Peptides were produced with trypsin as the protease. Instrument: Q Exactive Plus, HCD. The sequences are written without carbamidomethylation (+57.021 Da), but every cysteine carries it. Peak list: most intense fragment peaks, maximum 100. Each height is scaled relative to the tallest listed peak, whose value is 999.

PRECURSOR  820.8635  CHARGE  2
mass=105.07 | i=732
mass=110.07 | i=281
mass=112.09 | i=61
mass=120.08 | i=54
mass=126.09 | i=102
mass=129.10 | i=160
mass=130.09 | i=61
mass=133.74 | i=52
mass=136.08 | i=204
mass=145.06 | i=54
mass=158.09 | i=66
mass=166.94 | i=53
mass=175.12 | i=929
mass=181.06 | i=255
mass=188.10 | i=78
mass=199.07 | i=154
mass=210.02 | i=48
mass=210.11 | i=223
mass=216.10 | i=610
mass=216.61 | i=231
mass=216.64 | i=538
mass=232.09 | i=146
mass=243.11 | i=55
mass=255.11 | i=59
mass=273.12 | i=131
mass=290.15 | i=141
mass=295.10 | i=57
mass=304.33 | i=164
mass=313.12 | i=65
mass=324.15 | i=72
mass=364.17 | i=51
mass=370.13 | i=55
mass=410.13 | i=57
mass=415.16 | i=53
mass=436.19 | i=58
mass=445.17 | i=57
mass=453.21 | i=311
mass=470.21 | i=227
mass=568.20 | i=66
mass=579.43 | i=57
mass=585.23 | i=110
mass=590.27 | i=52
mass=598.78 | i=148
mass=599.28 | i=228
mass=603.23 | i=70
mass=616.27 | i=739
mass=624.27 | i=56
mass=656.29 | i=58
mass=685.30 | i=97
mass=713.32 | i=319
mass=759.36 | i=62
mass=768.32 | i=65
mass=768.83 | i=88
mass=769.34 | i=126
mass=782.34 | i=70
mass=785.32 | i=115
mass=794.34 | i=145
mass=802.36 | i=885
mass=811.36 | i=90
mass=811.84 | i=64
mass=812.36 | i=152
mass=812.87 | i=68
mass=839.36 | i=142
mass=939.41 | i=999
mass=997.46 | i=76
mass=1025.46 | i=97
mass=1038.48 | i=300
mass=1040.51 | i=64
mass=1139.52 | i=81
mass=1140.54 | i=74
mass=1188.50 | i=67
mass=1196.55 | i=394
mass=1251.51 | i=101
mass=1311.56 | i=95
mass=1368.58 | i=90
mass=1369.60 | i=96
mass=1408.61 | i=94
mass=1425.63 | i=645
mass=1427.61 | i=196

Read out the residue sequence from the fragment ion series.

Charge 2+ and m/z 820.8635 put the neutral mass of the precursor at 1639.712 Da.

y ladder, read from the C-terminal end, beginning with water plus a proton (19.018):
y1 175.12: +156.10 = R
y2 290.15: +115.03 = D
y3 453.21: +163.06 = Y
y4 616.27: +163.06 = Y
y5 802.36: +186.09 = W
y6 939.41: +137.05 = H
y7 1038.48: +99.07 = V
y8 1139.52: +101.04 = T
y9 1196.55: +57.03 = G
y10 1311.56: +115.01 = D
y11 1368.58: +57.02 = G
Delta (MH+ - last y): 272.14 = a gap, left open

The b series is read from the N-terminus and starts from a proton (1.007):
b2 216.10: +215.09 = a gap that could be N + T, or Q + S
b3 273.12: +57.02 = G
b5 445.17: +172.05 = a gap that could be D + G
b7 603.23: +158.06 = a gap that could be A + S, or G + T
b9 839.36: +236.13 = a gap that could be H + V
b10 1025.46: +186.10 = W

These singly charged ions give only part of the sequence: {215.09}GGDGTVHWYYDR.

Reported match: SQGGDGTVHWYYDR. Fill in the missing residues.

215.09 = SQ (calculated 215.091)
Peptide mass: 1639.702 Da (calculated).

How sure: 0.99
Identified fragments: 175.12 y1 +R, 290.15 y2 +D, 453.21 y3 +Y, 616.27 y4 +Y, 802.36 y5 +W, 939.41 y6 +H, 1038.48 y7 +V, 1139.52 y8 +T, 1196.55 y9 +G, 598.78 y9 2+, 1311.56 y10 +D, 656.29 y10 2+, 1368.58 y11 +G, 1425.63 y12 +G, 713.32 y12 2+, 216.10 b2 +SQ, 273.12 b3 +G, 445.17 b5 +GD, 603.23 b7 +GT, 839.36 b9 +VH, 1025.46 b10 +W, 1188.50 b11 +Y, 158.09 y1-NH3, 436.19 y3-NH3, 785.32 y5-NH3, 590.27 y9-NH3 2+, 1408.61 y12-NH3, 768.32 y13-H2O 2+, 768.83 y13-NH3 2+, 199.07 b2-NH3, 255.11 b3-H2O, 313.12 b4-NH3, 585.23 b7-H2O, 188.10 a2, 811.36 a9, 997.46 a10, 811.84 precursor-H2O 2+, 812.36 precursor-NH3 2+, 243.11 int QGG, 324.15 int HW, 110.07 immonium H, 112.09 immonium R-NH3, 136.08 immonium Y, 769.34 y13-NH3 2+ isotope, 812.87 precursor-NH3 2+ isotope, 1140.54 y8 isotope, 1369.60 y11 isotope